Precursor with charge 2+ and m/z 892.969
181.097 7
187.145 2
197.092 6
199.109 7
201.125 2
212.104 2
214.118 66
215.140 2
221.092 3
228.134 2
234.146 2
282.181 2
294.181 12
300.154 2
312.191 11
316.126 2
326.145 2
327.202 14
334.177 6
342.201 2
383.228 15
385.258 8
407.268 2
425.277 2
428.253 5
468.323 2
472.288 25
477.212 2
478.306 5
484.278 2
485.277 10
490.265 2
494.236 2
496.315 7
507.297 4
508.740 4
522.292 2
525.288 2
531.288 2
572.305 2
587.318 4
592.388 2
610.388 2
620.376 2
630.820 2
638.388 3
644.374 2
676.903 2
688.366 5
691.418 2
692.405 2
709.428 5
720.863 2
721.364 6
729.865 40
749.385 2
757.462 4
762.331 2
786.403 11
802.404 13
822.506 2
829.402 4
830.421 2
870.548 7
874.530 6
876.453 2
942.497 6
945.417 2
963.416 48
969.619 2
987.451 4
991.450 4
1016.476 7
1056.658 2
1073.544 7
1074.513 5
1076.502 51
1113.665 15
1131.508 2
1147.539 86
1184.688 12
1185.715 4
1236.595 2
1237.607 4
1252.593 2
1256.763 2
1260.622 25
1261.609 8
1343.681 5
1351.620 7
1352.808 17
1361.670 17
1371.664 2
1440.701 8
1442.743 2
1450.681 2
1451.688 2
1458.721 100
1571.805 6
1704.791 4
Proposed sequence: VNLPTIALC[Carbamidomethyl]N[Deamidated]TDSPLR 99%
Calculated monoisotopic mass: 1783.9138 Da; Matched intensity: 71%; Precursor neutral mass: 1783.923 Da
Peak annotations:
- 181.10: int(PT-H2O)
- 187.15: int(TI-CO)
- 197.09: b2-NH3
- 199.11: int(PT)
- 214.12: b2
- 215.14: int(TI)
- 228.13: int(NL)
- 294.18: int(LPT-H2O)
- 312.19: int(LPT)
- 327.20: b3
- 383.23: int(PTIA)
- 385.26: y3
- 425.28: int(LPTI)
- 472.29: y4
- 496.32: int(PTIAL)
- 507.30: b5-H2O
- 587.32: y5
- 610.39: a6
- 620.38: b6-H2O
- 630.82: y11++
- 638.39: b6
- 688.37: y6
- 691.42: b7-H2O
- 709.43: b7
- 720.86: y13-H2O++
- 729.87: y13++
- 786.40: y14++
- 822.51: b8
- 963.42: y8
- 1076.50: y9
- 1147.54: y10
- 1260.62: y11
- 1361.67: y12
- 1440.70: y13-H2O
- 1458.72: y13
- 1571.81: y14

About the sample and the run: The sample was obtained from Homo sapiens. The sample: run type: fraction series; material: cell lysate tryptic digest; method: 2D SCX-RP UHPLC-MS/MS, long gradients; fraction: SCX 20 mM salt step. Fragmentation used: HCD.